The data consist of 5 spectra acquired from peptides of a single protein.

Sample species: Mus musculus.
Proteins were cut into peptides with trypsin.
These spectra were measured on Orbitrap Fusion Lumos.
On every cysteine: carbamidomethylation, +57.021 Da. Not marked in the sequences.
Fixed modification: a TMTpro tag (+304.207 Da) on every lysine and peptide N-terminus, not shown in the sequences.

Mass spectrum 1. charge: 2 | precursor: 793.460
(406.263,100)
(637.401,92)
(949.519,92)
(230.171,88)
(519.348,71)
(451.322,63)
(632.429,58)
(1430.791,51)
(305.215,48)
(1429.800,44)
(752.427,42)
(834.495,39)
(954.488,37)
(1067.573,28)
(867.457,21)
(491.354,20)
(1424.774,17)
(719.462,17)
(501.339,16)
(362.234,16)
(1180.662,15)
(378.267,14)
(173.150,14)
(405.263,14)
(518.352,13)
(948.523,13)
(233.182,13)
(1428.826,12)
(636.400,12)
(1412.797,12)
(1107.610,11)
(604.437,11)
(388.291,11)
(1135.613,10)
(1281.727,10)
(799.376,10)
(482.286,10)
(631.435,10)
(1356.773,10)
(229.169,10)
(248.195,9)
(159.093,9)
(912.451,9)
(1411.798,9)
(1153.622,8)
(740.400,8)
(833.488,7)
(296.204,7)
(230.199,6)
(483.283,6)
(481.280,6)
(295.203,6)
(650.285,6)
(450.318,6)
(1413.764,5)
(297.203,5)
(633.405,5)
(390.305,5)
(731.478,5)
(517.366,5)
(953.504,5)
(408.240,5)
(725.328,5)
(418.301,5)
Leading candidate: TILSDDWK, probability 0.99
Marked peaks: 451.322 -> y1, 637.401 -> y2, 752.427 -> y3, 867.457 -> y4, 954.488 -> y5, 1067.573 -> y6, 1180.662 -> y7, 406.263 -> b1, 519.348 -> b2, 632.429 -> b3, 719.462 -> b4, 834.495 -> b5, 949.519 -> b6, 501.339 -> b2-H2O, 378.267 -> a1, 491.354 -> a2, 604.437 -> a3, 159.093 -> immonium W, 305.215 -> whole tag

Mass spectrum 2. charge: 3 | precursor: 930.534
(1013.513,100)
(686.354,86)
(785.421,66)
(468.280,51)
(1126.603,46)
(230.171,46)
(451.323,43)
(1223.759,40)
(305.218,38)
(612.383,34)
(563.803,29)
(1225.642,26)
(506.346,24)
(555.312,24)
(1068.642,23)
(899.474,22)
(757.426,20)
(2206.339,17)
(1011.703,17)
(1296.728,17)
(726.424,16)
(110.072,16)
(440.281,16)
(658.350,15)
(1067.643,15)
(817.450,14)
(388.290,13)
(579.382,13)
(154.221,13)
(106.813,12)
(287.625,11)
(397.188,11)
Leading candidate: YSMVGGNLVINNPDKQK, probability 0.99
Marked peaks: 451.323 -> y1, 579.382 -> y2, 506.346 -> y3++, 1223.759 -> y5, 612.383 -> y5++, 726.424 -> y7++, 468.280 -> b1, 555.312 -> b2, 686.354 -> b3, 785.421 -> b4, 899.474 -> b6, 1013.513 -> b7, 1126.603 -> b8, 1225.642 -> b9, 440.281 -> a1, 658.350 -> a3, 757.426 -> a4, 305.218 -> whole tag

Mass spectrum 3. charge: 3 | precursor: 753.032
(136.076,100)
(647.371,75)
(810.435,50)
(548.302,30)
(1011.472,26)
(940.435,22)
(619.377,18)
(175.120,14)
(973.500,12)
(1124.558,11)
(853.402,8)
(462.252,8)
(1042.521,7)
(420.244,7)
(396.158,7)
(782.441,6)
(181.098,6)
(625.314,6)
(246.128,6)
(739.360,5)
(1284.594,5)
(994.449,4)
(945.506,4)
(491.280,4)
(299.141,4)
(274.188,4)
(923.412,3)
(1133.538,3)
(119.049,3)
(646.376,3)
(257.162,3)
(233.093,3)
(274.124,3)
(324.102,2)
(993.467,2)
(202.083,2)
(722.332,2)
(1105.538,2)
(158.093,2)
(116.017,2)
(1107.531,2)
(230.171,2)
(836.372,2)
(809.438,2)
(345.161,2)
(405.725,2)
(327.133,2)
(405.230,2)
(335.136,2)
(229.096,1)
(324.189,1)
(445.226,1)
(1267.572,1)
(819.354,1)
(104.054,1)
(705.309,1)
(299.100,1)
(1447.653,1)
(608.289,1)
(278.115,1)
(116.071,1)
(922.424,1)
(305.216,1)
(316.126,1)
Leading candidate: DAGVYYCLASNNYGMVR, probability 0.99
Marked peaks: 175.120 -> y1, 274.188 -> y2, 405.230 -> y3, 462.252 -> y4, 625.314 -> y5, 739.360 -> y6, 853.402 -> y7, 940.435 -> y8, 1011.472 -> y9, 1124.558 -> y10, 1284.594 -> y11, 1447.653 -> y12, 420.244 -> b1, 491.280 -> b2, 548.302 -> b3, 647.371 -> b4, 810.435 -> b5, 973.500 -> b6, 1133.538 -> b7, 158.093 -> y1-NH3, 257.162 -> y2-NH3, 445.226 -> y4-NH3, 608.289 -> y5-NH3, 722.332 -> y6-NH3, 836.372 -> y7-NH3, 922.424 -> y8-H2O, 923.412 -> y8-NH3, 993.467 -> y9-H2O, 994.449 -> y9-NH3, 1107.531 -> y10-NH3, 1267.572 -> y11-NH3, 619.377 -> a4, 782.441 -> a5, 945.506 -> a6, 1105.538 -> a7, 202.083 -> internal SN, 229.096 -> internal NN, 246.128 -> internal CL-CO, 274.124 -> internal CL, 278.115 -> internal NY, 299.141 -> internal YY-CO, 316.126 -> internal SNN, 324.102 -> internal YC, 327.133 -> internal YY, 335.136 -> internal NYG, 345.161 -> internal CLA, 104.054 -> immonium M, 136.076 -> immonium Y, 305.216 -> whole tag

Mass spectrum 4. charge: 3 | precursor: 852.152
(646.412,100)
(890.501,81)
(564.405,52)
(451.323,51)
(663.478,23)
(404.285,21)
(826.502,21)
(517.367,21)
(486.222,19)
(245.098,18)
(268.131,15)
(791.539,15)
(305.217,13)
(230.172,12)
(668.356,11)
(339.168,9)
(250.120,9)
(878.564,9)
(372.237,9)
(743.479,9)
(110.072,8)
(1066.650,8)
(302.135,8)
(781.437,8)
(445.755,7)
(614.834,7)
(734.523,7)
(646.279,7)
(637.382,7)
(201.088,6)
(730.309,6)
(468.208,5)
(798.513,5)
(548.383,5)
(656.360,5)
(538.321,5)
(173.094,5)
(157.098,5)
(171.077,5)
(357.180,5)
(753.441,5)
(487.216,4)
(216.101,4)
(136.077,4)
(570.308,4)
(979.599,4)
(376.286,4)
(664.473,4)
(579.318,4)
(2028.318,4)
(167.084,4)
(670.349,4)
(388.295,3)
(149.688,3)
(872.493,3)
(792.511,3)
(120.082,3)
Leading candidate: VLEPM(ox)PSTAEISTSGAVLK, probability 0.99
Marked peaks: 451.323 -> y1, 564.405 -> y2, 663.478 -> y3, 734.523 -> y4, 791.539 -> y5, 878.564 -> y6, 979.599 -> y7, 1066.650 -> y8, 404.285 -> b1, 517.367 -> b2, 646.412 -> b3, 743.479 -> b4, 890.501 -> b5, 826.502 -> b5-CH4SO, 872.493 -> b5-H2O, 376.286 -> a1, 173.094 -> internal TA, 201.088 -> internal AE, 216.101 -> internal SGA, 245.098 -> internal PM(ox), 302.135 -> internal TAE, 357.180 -> internal PSTA, 486.222 -> internal PSTAE, 305.217 -> whole tag

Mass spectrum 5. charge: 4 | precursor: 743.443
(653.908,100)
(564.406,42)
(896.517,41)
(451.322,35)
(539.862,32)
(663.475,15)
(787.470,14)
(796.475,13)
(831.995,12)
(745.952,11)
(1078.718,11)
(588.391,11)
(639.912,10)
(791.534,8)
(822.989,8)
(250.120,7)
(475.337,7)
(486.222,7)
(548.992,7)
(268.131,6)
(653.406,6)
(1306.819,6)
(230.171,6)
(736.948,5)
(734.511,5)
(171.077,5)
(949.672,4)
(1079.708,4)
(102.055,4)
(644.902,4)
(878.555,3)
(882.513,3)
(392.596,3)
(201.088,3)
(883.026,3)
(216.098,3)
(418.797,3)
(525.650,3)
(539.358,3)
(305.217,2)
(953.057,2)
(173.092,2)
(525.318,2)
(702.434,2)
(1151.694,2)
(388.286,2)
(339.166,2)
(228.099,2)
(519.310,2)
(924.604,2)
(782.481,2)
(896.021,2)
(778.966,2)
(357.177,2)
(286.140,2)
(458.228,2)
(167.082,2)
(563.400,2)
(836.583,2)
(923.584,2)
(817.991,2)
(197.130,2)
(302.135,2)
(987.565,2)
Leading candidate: KVLEPMPSTAEISTSGAVLK, probability 0.99
Marked peaks: 451.322 -> y1, 564.406 -> y2, 663.475 -> y3, 734.511 -> y4, 791.534 -> y5, 836.583 -> b2, 418.797 -> b2++, 949.672 -> b3, 475.337 -> b3++, 1078.718 -> b4, 539.862 -> b4++, 588.391 -> b5++, 1306.819 -> b6, 653.908 -> b6++, 702.434 -> b7++, 745.952 -> b8++, 796.475 -> b9++, 831.995 -> b10++, 896.517 -> b11++, 953.057 -> b12++, 525.318 -> y8-NH3++, 644.902 -> b6-H2O++, 736.948 -> b8-H2O++, 787.470 -> b9-H2O++, 822.989 -> b10-H2O++, 987.565 -> b13-H2O++, 173.092 -> internal TA, 201.088 -> internal AE, 216.098 -> internal SGA, 268.131 -> internal PST-H2O, 286.140 -> internal PST, 302.135 -> internal TAE, 357.177 -> internal PSTA, 486.222 -> internal PSTAE, 102.055 -> immonium E, 305.217 -> whole tag

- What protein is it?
  Contactin-1 (Cntn1, P12960).

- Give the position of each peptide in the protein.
  YSMVGGNLVINNPDKQK (91-107), DAGVYYCLASNNYGMVR (108-124), KVLEPMPSTAEISTSGAVLK (277-296), VLEPMPSTAEISTSGAVLK (278-296), TILSDDWK (645-652).

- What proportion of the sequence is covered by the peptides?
  62 out of 1020 residues (6%).